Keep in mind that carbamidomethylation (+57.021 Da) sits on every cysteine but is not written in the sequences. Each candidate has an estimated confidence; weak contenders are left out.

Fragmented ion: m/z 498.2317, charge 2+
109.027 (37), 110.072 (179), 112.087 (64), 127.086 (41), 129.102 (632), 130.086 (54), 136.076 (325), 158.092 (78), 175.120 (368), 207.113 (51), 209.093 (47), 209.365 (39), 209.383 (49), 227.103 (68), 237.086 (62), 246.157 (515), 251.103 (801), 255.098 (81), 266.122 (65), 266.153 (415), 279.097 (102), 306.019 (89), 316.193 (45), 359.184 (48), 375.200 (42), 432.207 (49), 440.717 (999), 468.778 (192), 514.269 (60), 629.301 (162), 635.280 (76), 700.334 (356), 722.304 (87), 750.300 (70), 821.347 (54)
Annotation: 112.087 = imm. R-NH3, 136.076 = imm. Y, 158.092 = y1-NH3, 175.120 = y1, 246.157 = y2, 251.103 = a2, 266.153 = y4^2, 279.097 = b2, 359.184 = y6^2, 375.200 = y3, 432.207 = y7-NH3^2, 440.717 = y7^2, 514.269 = y4-NH3, 629.301 = y5-NH3, 700.334 = y6-NH3, 750.300 = b6, 821.347 = b7
Peptide call: DYADREAR
Confidence: high
Modifications: none | Chemical formula: C40H62N14O16 | Source protein: Fructosamine-3-kinase (FN3K, Q9H479) | Organism: Homo sapiens | Measured neutral mass: 994.449 Da | Stretches of unproven order: A3-D4

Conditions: Derived from Homo sapiens. Sample details: run type: fraction series; material: kidney cortex biopsy, pooled; fraction: gel slice 16. The proteins underwent trypsin digestion. These spectra were measured on Q Exactive HF.